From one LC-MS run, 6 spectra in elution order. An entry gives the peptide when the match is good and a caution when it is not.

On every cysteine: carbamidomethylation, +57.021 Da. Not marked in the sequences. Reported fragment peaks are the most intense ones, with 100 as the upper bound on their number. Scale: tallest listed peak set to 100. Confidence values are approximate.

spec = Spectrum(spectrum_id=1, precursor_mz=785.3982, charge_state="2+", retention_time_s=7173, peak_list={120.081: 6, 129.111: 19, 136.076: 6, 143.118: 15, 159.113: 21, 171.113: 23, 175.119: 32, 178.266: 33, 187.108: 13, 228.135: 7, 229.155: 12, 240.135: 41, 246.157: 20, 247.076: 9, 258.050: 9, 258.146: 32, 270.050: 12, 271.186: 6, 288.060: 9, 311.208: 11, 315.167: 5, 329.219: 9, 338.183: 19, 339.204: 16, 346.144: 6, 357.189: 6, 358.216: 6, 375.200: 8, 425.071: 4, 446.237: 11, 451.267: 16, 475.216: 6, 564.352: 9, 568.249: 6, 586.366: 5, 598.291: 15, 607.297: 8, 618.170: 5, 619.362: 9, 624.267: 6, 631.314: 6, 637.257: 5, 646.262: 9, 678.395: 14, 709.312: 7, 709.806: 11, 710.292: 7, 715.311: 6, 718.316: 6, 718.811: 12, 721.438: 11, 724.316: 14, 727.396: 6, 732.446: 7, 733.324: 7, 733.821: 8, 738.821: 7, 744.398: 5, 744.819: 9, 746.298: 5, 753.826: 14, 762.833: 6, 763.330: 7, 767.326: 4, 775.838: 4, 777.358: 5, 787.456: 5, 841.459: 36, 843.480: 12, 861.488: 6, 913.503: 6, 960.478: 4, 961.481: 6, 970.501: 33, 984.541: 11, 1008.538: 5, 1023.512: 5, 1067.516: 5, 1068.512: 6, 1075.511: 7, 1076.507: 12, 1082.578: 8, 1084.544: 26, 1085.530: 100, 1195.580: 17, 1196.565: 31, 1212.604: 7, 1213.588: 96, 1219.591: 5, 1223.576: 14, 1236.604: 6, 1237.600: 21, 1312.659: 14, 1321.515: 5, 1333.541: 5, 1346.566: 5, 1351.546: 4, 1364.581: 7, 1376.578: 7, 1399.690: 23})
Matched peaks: y8 1085.53 | y9 1213.59 | b3-H2O 240.14 | y6 841.46 | y7 970.50 | b3 258.15 | y1 175.12 | y9-NH3 1196.57 | b2 171.11 | y11 1399.69 | int(SV-CO) 159.11 | y2 338.18 | y9-H2O 1195.58 | b4-H2O 339.20 | y3 451.27 | a2 143.12 | y9-H2O^2+ 598.29 | y5 678.40 | y10 1312.66 | int(SV) 187.11 | y4 564.35 | y9^2+ 607.30 | int(VQ) 228.14 | imm Y 136.08 | y8-NH3 1068.51 | y8-H2O 1067.52 | int(SVQ) 315.17
Leading candidate: VASVQN[Deamidated]EYNLLYR
Conf.: 70%
Competing matches: VASVQ[Deamidated]NEYNLLYR (prob. 25%)
Protein: Oxidoreductase protein (RHE_CH01441, Q2KA92)
Species: Rhizobium etli
Observed mass: 1568.782 Da

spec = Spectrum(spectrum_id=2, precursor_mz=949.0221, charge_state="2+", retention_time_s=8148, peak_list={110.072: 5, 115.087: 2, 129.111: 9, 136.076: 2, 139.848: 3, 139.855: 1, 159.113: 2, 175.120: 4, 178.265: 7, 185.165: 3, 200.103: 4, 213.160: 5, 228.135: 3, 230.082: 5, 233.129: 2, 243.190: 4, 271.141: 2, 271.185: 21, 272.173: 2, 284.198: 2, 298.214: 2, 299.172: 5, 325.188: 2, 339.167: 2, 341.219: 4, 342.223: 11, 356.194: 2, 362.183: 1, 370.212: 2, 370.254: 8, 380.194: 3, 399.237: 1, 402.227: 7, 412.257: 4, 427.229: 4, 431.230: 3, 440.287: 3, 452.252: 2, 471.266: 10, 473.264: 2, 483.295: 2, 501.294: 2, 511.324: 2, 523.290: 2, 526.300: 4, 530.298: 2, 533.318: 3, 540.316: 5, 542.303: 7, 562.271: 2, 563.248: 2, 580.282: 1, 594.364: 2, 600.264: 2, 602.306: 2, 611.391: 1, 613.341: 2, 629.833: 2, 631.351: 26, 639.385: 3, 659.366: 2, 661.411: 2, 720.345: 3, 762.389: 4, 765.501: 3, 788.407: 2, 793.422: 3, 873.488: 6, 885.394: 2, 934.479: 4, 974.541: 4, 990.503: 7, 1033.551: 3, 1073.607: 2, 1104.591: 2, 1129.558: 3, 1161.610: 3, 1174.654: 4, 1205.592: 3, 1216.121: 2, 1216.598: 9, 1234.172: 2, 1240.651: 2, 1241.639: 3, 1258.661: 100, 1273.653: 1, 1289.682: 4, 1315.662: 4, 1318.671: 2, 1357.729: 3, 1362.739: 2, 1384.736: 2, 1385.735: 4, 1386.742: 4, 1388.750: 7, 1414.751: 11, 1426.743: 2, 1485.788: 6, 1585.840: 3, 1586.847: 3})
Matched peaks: y13 1258.66 | y15 1414.75 | y16 1485.79 | b6 540.32 | int(VAQ) 299.17 | b2 213.16 | y1 175.12 | y9 934.48 | b4 412.26 | a2 185.17 | y14 1357.73 | b7 639.39 | y10 1033.55 | y13-NH3 1241.64 | y7 720.35 | int(AGV) 228.14 | y12 1161.61 | int(VAQA) 370.21 | y13^2+ 629.83 | int(AQA) 271.14 | b5 483.30 | b3 284.20 | y13-H2O 1240.65 | b6-NH3 523.29 | y11 1104.59 | int(QAGV) 356.19 | int(AGVP) 325.19 | a7 611.39
Leading candidate: IVAQAGVPGAVTIATNMAGR
Conf.: 99%
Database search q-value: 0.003
Protein: Protein translocase subunit SecA (secA, Q2K3R7)
Species: Rhizobium etli
Observed mass: 1896.030 Da
Peptide ends: one end was not made by the enzyme

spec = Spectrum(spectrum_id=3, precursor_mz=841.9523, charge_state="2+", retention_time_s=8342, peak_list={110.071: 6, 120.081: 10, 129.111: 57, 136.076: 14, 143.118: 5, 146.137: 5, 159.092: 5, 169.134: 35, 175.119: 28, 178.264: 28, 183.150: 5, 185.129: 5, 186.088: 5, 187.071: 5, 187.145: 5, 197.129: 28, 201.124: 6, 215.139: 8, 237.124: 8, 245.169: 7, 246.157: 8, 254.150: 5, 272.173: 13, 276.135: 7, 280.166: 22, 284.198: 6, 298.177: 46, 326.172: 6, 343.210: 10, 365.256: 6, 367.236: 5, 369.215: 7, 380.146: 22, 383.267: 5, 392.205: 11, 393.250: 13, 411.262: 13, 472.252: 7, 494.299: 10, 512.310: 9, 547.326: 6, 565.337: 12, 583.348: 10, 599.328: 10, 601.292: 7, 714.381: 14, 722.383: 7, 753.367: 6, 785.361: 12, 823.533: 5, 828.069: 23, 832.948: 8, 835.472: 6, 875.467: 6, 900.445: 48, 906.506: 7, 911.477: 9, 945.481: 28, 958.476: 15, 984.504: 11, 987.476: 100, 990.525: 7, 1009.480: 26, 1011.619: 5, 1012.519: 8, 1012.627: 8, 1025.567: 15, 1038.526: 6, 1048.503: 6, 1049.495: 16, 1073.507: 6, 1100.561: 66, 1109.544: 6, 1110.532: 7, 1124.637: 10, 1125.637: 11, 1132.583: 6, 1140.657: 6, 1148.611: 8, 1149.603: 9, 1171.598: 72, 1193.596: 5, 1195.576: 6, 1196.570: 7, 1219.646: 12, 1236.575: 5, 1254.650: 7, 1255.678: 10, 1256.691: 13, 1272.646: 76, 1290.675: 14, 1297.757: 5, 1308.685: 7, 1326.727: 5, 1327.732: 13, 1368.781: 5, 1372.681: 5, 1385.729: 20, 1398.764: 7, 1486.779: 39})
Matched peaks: y9 987.48 | y12 1272.65 | y11 1171.60 | y10 1100.56 | y8 900.45 | b3 298.18 | y14 1486.78 | a2 169.13 | b2 197.13 | y1 175.12 | b3-H2O 280.17 | y13 1385.73 | y6 714.38 | b4-H2O 393.25 | b4 411.26 | y2 272.17 | b6-H2O 565.34 | b5-H2O 494.30 | b6 583.35 | y3 343.21 | b5 512.31 | int(TL) 215.14 | parent-H2O^2+ 832.95 | y5 601.29 | y4 472.25 | int(VT) 201.12 | int(AL) 185.13 | a4 383.27 | int(TL-CO) 187.15 | int(GE) 187.07
Leading candidate: PVTLTALSGEIEEAPR
Conf.: 99%
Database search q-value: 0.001
Protein: DNA repair protein RadA (radA, Q2KAA3)
Species: Rhizobium etli
Observed mass: 1681.890 Da

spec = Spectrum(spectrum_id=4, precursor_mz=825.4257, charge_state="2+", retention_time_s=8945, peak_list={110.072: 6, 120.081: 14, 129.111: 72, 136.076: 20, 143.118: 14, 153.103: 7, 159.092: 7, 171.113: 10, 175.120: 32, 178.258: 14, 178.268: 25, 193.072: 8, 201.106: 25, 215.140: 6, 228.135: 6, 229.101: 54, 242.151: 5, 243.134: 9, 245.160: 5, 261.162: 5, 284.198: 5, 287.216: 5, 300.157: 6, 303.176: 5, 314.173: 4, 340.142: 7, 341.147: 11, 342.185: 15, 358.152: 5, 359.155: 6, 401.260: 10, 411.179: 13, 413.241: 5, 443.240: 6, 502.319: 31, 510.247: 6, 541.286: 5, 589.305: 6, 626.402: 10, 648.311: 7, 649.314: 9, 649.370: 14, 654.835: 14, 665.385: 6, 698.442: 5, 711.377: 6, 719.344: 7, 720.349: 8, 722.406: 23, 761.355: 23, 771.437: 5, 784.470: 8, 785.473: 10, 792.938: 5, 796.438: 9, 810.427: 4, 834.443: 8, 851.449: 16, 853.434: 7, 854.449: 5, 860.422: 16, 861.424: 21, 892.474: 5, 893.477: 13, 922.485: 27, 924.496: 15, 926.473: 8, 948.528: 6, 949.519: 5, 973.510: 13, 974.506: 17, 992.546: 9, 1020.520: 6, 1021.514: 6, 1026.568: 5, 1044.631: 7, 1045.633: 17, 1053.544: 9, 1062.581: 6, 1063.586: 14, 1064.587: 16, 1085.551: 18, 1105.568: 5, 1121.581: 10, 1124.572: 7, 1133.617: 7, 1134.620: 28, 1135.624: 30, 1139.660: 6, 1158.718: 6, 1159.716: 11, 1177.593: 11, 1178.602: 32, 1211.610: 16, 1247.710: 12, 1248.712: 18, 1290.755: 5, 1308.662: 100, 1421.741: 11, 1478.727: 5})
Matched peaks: y11 1308.66 | b2 229.10 | y1 175.12 | a2 201.11 | imm Y 136.08 | y10 1211.61 | y7 924.50 | b3 342.19 | y11^2+ 654.84 | y5 649.37 | imm F 120.08 | y12 1421.74 | y6 796.44 | y8 1053.54 | y9 1124.57 | y12^2+ 711.38
Leading candidate: PMLPSAEQFPYTLR
Conf.: 99%
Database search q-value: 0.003
Protein: Polyribonucleotide nucleotidyltransferase (pnp, Q2KE00)
Species: Rhizobium etli
Observed mass: 1648.837 Da

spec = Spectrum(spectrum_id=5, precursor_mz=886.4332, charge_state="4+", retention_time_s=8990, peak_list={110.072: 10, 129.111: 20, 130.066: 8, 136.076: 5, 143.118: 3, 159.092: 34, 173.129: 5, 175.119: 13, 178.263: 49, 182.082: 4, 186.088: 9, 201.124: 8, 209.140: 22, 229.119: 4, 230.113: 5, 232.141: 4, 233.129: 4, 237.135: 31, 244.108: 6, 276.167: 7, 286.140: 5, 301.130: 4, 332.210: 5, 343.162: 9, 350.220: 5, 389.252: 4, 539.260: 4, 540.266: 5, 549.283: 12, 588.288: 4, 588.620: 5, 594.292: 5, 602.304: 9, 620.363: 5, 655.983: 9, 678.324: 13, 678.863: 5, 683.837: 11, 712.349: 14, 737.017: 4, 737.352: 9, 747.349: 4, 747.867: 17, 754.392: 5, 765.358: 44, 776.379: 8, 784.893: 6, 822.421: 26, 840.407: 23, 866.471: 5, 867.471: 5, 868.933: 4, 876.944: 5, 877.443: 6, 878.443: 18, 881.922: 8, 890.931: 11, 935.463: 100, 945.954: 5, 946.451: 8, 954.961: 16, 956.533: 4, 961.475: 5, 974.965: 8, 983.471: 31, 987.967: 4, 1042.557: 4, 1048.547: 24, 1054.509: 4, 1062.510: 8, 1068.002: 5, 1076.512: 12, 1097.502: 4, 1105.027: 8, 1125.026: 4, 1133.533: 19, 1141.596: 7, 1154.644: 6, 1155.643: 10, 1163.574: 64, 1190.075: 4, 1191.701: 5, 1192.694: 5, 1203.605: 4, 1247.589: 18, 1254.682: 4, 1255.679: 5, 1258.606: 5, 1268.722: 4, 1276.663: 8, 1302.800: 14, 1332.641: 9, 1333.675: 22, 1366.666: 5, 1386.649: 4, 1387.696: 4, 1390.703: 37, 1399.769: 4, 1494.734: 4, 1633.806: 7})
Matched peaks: y8 935.46 | y10 1163.57 | y6 765.36 | y13 1390.70 | imm W 159.09 | b19^2+ 983.47 | b2 237.14 | y9 1048.55 | b16^2+ 840.41 | a2 209.14 | y12 1333.68 | b22^2+ 1133.53 | y7 878.44 | b24^2+ 1247.59 | b14^2+ 747.87 | b18^2+ 954.96 | b13^2+ 712.35 | y5 678.32 | y1 175.12 | y4 549.28 | b20^2+ 1076.51 | b17^2+ 890.93 | b12^2+ 683.84 | imm H 110.07 | int(GQ) 186.09 | b19^3+ 655.98 | b11^2+ 602.30 | int(GGID) 343.16 | b21^3+ M+1 737.35 | b26^2+ 1332.64 | b21^2+ 1105.03 | b18-NH3^2+ 946.45 | parent-NH3^4+ 881.92 | b19-NH3^2+ 974.97 | b15^2+ 776.38 | y11 1276.66 | int(LS) 201.12 | y2 276.17 | y15 1633.81 | int(GW) 244.11 | b3-H2O 332.21 | b3 350.22 | int(GID) 286.14 | int(LS-CO) 173.13 | int(QT) 230.11 | b17^3+ 594.29 | imm Y 136.08 | b18-H2O^2+ 945.95 | b6 620.36 | b20-NH3^2+ 1068.00 | b12 1366.67 | b11 1203.61 | y6-H2O 747.35 | y3 389.25 | b21^3+ 737.02 | int(ID) 229.12 | b14 1494.73 | int(WN) 301.13 | b22-NH3^2+ 1125.03 | b23^2+ 1190.08
Leading candidate: HVIGGRPEGWNYGAGQTQGWGGIDIGLSECLTR selected as M+1
Conf.: 99%
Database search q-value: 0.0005
Protein: Alpha-galactoside ABC transporter, substrate-binding protein (agpA, Q2K083)
Species: Rhizobium etli
Observed mass: 3541.704 Da (M+1 peak)

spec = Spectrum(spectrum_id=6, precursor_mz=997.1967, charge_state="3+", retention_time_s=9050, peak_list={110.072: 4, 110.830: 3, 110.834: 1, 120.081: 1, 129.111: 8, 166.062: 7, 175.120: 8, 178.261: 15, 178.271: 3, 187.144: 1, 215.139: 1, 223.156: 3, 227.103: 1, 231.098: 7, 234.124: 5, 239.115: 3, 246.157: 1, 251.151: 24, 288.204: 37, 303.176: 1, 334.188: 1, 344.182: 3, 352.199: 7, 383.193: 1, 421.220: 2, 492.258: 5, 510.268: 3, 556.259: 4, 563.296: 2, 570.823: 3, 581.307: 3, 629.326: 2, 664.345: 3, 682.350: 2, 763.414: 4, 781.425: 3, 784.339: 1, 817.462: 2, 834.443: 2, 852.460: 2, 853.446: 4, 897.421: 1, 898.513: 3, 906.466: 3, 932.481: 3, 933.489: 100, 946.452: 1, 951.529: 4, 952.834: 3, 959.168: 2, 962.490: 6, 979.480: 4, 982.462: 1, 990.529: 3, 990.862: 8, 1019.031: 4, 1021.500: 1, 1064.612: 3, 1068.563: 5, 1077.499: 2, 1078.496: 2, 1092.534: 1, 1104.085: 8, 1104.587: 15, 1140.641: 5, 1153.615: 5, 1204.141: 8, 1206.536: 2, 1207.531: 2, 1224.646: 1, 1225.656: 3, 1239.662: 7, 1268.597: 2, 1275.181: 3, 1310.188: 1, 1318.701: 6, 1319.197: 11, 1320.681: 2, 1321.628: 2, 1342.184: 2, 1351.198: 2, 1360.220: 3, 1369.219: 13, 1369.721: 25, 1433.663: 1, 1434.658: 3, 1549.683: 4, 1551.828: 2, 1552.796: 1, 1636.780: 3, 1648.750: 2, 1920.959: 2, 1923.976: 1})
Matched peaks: y2 288.20 | y25^2+ M+1 1369.72 | b2 251.15 | y19^2+ M+1 1104.59 | y25^2+ 1369.22 | y24^2+ M+1 1319.20 | parent-NH3^3+ 990.86 | y19^2+ 1104.09 | y21^2+ 1204.14 | y1 175.12 | b3 352.20 | y22^2+ 1239.66 | y16^2+ 962.49 | y24^2+ 1318.70 | b5-H2O 492.26 | y20^2+ 1153.62 | y9 1140.64 | y18^2+ 1068.56 | y17^2+ 1019.03 | b10 951.53 | imm H 110.07 | b8-H2O 763.41 | y23^2+ 1275.18 | a2 223.16 | b6 581.31 | int(HT) 239.12 | y9^2+ 570.82 | y25-H2O^2+ 1360.22 | parent-H2O^3+ 990.53 | b7-H2O 664.35 | b5 510.27 | b8 781.43 | b11 1064.61 | y7 898.51 | b7 682.35 | b9 852.46 | b4-H2O 421.22 | b25-NH3^2+ 1342.18 | b6-H2O 563.30 | b9-H2O 834.44 | y5 629.33 | y24-NH3^2+ 1310.19 | y16 1923.98 | b3-H2O 334.19 | int(PE) 227.10
Leading candidate: IHTSAATVAVLPEAEEIDIEIRPEDIR selected as M+2
Conf.: 99%
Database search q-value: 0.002
Protein: Peptide chain release factor 1 (prfA, Q2K3T1)
Species: Rhizobium etli
Observed mass: 2988.568 Da (M+2 peak)

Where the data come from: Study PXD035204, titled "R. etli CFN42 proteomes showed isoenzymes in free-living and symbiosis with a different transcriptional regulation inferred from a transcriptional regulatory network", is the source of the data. Organism: Rhizobium etli CFN 42. Cells lysed in urea/CHAPS, reduced, alkylated with IAA, ethanol-precipitated, lysines chemically acetylated, trypsin-digested, SDC removed; nano-LC-MS/MS on Orbitrap, MaxQuant label-free identification. Sample conditions: strain: CFN42; material: free-living cells; setting: free-living culture; time: 6 h growth; medium: minimal medium with ammonium chloride and succinate. Protease for the digest: trypsin. Acquisition details: instrument LTQ, fragmentation HCD.